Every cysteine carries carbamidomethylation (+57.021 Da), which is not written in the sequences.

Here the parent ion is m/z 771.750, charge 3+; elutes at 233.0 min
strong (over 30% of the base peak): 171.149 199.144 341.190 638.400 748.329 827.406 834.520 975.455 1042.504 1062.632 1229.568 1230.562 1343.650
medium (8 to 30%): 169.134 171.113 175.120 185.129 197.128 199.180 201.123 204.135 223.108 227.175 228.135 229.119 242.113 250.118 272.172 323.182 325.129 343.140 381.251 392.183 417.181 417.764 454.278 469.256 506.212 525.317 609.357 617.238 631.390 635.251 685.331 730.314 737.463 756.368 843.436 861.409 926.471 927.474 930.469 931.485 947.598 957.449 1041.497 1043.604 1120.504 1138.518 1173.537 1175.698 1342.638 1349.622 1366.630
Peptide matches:
* [Acetyl]-YHYELLNYIDLPVLAIHGK (0.99)
Calculated mass: 2312.2205 Da; Intensity explained: 57%; Backbone bonds with an ion: 16 of 18; Taxon: Homo sapiens; Order taken from the database: Y1-H2, G18-K19
Annotated peaks:
169.134 int. PV-CO
185.129 int. LA
197.128 int. PV
199.180 int. LL-CO
201.123 int. ID-CO
204.135 y2
227.175 int. LL
228.135 int. LN
229.119 int. ID
323.182 y3-H2O
325.129 b2-H2O
341.190 y3
343.140 b2
381.251 int. PVLA
392.183 int. YID
417.764 y8^2+
454.278 y4
506.212 b3
525.317 y5
617.238 b4-H2O
631.390 int. PVLAIH
635.251 b4
638.400 y6
730.314 b5-H2O
737.463 y7
748.329 b5
834.520 y8
861.409 b6
930.469 b15^2+
947.598 y9
957.449 b7-H2O
975.455 b7
1062.632 y10
1120.504 b8-H2O
1138.518 b8
1175.698 y11
1349.622 b10-NH3
1366.630 b10

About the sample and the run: The sample material stems from Homo sapiens. Proteolytic enzyme: trypsin. Fragment ions were generated by HCD.